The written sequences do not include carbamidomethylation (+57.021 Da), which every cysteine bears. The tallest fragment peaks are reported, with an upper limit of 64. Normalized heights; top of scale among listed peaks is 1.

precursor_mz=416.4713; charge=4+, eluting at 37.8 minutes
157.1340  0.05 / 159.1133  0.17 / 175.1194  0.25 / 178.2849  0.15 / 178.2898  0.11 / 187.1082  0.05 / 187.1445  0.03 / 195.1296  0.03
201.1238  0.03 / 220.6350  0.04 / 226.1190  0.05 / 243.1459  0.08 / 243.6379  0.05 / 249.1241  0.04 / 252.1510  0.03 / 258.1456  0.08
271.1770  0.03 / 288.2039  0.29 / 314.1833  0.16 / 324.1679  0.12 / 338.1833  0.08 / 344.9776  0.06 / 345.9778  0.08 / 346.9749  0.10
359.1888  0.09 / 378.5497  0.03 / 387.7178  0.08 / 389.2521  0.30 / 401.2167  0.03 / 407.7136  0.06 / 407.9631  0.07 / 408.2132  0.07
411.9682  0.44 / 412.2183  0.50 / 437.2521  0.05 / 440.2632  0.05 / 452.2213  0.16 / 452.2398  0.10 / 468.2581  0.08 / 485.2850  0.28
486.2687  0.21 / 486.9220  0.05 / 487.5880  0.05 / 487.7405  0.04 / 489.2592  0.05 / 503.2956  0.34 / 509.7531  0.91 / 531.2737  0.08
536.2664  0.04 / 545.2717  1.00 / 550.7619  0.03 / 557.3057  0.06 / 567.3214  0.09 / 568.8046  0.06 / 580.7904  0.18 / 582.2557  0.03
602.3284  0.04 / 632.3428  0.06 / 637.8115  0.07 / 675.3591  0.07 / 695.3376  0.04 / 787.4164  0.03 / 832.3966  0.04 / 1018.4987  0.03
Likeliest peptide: SVHITHVEDAANTLR
Reliability: confident, 99%
PTMs: none | Mass error: +4.5 ppm | Matched intensity: 74% | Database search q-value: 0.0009 | Organism: Escherichia coli | Cleavage: one end was not made by the enzyme | Stretches of unproven order: S1-V2, T5-H6
Marked peaks: 545.2717 -> b10 2+, 509.7531 -> b9 2+, 412.2183 -> p-NH3 4+, 411.9682 -> p-H2O 4+, 503.2956 -> y4, 389.2521 -> y3, 288.2039 -> y2, 485.2850 -> y4-H2O, 175.1194 -> y1, 486.2687 -> y4-NH3, 580.7904 -> b11 2+, 159.1133 -> a2, 314.1833 -> y6-H2O 2+, 324.1679 -> b3, 452.2398 -> b8 2+, 243.1459 -> y4-H2O 2+, 387.7178 -> b7 2+, 338.1833 -> b6 2+, 675.3591 -> b6, 637.8115 -> b12 2+, 557.3057 -> y5-NH3, 243.6379 -> y4-NH3 2+, 489.2592 -> internal HITH, 187.1082 -> b2, 437.2521 -> b4, 536.2664 -> b10-H2O 2+, 252.1510 -> y4 2+, 1018.4987 -> b9, 271.1770 -> y2-NH3, 195.1296 -> y3 2+

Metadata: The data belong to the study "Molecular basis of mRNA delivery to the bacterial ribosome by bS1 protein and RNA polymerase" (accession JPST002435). The sample was taken from Escherichia coli. Sample conditions: fraction: peptide SEC fraction 11. Digestion was done with trypsin. MS instrument: Orbitrap Fusion Lumos | fragmentation: HCD.